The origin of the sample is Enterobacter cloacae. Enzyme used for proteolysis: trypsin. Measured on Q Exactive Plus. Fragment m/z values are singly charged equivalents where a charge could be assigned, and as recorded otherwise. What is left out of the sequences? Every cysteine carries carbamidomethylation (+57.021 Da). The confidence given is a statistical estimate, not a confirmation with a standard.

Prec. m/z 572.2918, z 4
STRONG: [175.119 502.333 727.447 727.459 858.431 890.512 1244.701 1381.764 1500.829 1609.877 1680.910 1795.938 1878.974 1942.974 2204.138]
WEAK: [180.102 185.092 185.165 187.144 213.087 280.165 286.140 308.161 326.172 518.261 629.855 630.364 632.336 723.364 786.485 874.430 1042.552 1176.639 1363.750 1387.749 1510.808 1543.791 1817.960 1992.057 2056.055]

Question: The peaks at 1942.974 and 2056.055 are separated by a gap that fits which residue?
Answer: It works out to 113.081, which fits leucine or isoleucine (L/I) (residue mass 113.084).

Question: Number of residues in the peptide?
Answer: 19 residues long.

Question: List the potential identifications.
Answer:
1. ETLM[+15.9949]DAVEHPEKYPQLTIR, probability 99%

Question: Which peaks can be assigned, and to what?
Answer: y1 175.12 | b2-H2O 213.09 | internal-DAV 286.14 | b3-H2O 326.17 | y4 502.33 | internal-PEKY 518.26 | y6 727.45 | y7 890.51 | y10 1244.70 | y11-H2O 1363.75 | y11 1381.76 | y12 1510.81 | y13 1609.88 | y14 1680.91 | y15 1795.94 | y16-CH4SO 1878.97 | y16 1942.97 | y17-CH4SO 1992.06 | y17 2056.06